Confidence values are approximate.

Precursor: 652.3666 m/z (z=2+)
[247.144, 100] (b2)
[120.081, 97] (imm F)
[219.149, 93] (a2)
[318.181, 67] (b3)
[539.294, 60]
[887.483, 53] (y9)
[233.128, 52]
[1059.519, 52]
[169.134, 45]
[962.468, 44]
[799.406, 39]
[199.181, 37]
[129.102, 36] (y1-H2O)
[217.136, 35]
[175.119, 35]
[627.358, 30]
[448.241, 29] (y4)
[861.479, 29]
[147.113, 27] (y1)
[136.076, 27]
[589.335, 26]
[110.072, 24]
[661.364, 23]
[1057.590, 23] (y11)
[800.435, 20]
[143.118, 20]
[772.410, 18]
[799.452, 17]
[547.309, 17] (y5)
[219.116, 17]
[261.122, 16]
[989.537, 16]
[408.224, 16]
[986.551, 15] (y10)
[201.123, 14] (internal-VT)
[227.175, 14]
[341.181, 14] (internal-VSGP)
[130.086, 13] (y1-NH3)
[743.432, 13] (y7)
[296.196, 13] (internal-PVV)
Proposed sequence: VFAVSGPVVTAEK
Estimated probability: 99%
Peptide ends: one end was not made by the enzyme | Stretches of unproven order: V1-F2, S5-G6, P7-V8, T10-E12

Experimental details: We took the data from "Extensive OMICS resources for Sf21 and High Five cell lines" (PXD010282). The study's record names Spodoptera frugiperda and Trichoplusia ni. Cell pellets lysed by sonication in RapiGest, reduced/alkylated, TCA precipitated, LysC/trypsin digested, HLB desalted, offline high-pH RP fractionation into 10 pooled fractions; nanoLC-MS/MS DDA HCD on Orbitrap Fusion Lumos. Protein cleavage by trypsin. The peak lists were processed by MaxQuant, which moves fragments of known charge to their 1+ m/z.